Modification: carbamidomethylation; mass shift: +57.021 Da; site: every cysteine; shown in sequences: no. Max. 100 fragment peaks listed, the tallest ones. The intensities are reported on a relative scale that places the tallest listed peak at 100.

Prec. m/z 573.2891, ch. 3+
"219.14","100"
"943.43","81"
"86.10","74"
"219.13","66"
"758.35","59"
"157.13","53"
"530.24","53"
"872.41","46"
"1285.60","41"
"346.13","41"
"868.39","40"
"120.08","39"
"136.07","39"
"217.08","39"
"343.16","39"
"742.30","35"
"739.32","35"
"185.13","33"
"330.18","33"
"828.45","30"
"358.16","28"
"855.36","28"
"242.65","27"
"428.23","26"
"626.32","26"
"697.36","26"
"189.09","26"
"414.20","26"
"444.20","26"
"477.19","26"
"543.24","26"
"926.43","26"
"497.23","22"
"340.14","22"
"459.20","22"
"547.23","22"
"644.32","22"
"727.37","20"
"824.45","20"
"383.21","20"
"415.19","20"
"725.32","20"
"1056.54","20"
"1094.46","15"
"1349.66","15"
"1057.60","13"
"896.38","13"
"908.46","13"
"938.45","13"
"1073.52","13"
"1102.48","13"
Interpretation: AISEELDNALNDITSL, probability 99%
Elemental formula: C72H120N18O30
Monoisotopic mass: 1716.8418 Da
Precursor error: +2.1 ppm
Protein match: Tropomyosin beta chain (TPM2, P07951)
Position in protein: 269-284
Precursor neutral mass: 1716.845 Da
Annotation: y2 at 219.14; b9 at 943.43; immonium L/I at 86.10; b7 at 758.35; a2 at 157.13; b5 at 530.24; b8 at 872.41; b12 at 1285.60; internal LDN at 343.16; b2 at 185.13; y8-H2O at 828.45; internal ELD at 358.16; internal LDNA at 414.20; y6-H2O at 644.32; b10 at 1056.54

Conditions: Taxonomy: Homo sapiens. Experimental condition: material: induced pluripotent stem cells; strain: 32R1-P32. Digestion protease: trypsin. Mass spectrometer: TripleTOF 5600.